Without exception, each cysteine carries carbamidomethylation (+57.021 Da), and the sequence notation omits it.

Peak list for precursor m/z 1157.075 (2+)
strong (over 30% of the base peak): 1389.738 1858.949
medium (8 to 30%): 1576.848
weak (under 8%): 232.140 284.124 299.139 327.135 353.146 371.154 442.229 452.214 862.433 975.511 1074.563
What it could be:
* YYQPGESVPAFVLESSLVDGR: 90%
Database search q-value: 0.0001 | Observed mass: 2312.135 Da | Stretches of unproven order: P4-V8, P9-F11, E14-D19, G20-R21
Marked peaks: 232.140 [y2] | 284.124 [internal PGE] | 299.139 [a2] | 327.135 [b2] | 371.154 [internal PGES] | 862.433 [y8] | 975.511 [y9] | 1074.563 [y10] | 1389.738 [y13] | 1858.949 [y18]

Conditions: In terms of species, the sample is from Chlamydomonas reinhardtii. Sample conditions: material: cells, membrane-enriched pellet; treatment: UV-B; time: 16 h; medium: High Salt Medium. enzyme=trypsin. Recorded on Q Exactive HF.